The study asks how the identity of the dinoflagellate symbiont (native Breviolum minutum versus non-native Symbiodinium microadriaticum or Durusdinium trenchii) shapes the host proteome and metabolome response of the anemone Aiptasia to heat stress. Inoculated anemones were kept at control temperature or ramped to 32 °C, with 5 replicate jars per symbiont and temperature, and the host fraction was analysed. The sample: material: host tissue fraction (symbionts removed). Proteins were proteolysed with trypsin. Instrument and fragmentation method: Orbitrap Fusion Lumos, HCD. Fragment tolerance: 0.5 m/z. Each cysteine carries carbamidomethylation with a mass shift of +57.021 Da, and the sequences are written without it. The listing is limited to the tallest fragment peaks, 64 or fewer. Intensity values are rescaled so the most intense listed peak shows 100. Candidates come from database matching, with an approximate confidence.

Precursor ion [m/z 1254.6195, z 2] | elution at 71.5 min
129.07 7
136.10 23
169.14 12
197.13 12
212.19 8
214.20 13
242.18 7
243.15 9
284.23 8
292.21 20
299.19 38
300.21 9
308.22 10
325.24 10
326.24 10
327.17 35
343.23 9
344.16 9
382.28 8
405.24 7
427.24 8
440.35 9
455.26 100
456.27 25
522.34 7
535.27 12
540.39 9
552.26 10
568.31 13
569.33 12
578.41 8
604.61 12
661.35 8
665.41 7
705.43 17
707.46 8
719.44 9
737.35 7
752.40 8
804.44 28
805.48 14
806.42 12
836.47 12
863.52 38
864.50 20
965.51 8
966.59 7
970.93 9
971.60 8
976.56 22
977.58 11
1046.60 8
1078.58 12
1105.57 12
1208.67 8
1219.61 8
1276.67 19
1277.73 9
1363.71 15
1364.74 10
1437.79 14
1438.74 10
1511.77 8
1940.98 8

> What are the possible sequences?
YYQIPVSFFSGNEIGTGLADTTK (99%)

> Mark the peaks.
{"129.07": "y1-H2O", "299.19": "a2", "327.17": "b2", "427.24": "a3", "455.26": "b3", "456.27": "b3 isotope", "535.27": "y5", "540.39": "a4", "568.31": "b4", "665.41": "b5", "705.43": "y7", "806.42": "y8", "863.52": "y9", "864.50": "y9 isotope", "970.93": "y19^2", "976.56": "y10", "977.58": "y10 isotope", "1105.57": "y11", "1219.61": "y12", "1276.67": "y13", "1277.73": "y13 isotope", "1363.71": "y14", "1364.74": "y14 isotope", "1940.98": "y19"}

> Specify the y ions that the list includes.
y5, y7, y8, y9, y10, y11, y12, y13, y14 and y19.

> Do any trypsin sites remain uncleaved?
No, none.

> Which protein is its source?
Uncharacterized protein (A0A913XJ08), residues 501 to 523.

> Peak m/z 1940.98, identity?
The peak at m/z 1940.98 belongs to y19, i.e. the last 19 residues (PVSFFSGNEIGTGLADTTK), charge 1+.